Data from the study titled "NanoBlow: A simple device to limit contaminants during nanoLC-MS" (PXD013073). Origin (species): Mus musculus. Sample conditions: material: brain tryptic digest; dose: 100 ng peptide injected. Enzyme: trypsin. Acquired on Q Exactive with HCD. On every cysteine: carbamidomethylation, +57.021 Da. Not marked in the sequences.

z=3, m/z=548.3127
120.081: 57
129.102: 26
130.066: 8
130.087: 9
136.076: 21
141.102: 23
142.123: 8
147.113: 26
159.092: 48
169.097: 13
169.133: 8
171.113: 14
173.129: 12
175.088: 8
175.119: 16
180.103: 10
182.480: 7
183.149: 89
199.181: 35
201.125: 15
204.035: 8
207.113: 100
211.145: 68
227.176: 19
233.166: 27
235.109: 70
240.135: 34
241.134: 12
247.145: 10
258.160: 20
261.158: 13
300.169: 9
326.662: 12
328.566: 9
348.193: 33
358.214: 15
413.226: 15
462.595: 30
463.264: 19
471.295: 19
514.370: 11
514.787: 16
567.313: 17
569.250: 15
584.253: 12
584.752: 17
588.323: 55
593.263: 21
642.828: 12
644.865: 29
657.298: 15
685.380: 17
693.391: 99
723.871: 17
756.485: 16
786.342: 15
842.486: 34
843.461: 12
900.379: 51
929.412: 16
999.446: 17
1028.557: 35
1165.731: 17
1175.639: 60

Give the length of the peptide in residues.
14 residues.

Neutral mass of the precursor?
The value is 1641.916 Da, the product of (m/z − 1.00728) and 3.

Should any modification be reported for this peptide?
No, none.

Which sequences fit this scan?
GSIPIFWSQRPNLK
Certainty: very high, 99%

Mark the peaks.
120.081 → imm F
129.102 → y1-H2O
130.087 → y1-NH3
147.113 → y1
159.092 → imm W
240.135 → b3-H2O
358.214 → int PIF
462.595 → y11^3
471.295 → y4
514.787 → y8^2
588.323 → y9^2
644.865 → y10^2
693.391 → y11^2
842.486 → y7
1028.557 → y8
1175.639 → y9